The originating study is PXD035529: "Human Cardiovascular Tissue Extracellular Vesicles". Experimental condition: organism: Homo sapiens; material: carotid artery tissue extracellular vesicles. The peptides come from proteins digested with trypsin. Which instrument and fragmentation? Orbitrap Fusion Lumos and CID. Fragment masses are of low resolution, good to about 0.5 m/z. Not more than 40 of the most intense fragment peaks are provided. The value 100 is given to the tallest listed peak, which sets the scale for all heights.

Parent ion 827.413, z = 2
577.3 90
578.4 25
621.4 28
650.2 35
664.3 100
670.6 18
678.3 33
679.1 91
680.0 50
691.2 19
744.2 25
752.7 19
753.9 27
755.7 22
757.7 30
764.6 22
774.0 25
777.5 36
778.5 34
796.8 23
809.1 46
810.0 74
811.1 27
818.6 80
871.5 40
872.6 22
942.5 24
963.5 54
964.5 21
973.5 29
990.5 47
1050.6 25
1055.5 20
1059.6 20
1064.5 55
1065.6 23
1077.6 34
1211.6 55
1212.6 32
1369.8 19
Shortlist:
* VTNGAFTGEISPGM(diox)IK, probability 35%
Identified fragments:
577.3: y5
664.3: y6
777.5: y7
963.5: y9
1064.5: y10
1211.6: y11
670.6: y13(2+)
990.5: b10
1077.6: b11
973.5: b10-NH3
1059.6: b11-H2O
818.6: precursor-H2O(2+)
578.4: y5 13C
964.5: y9 13C
1065.6: y10 13C
1212.6: y11 13C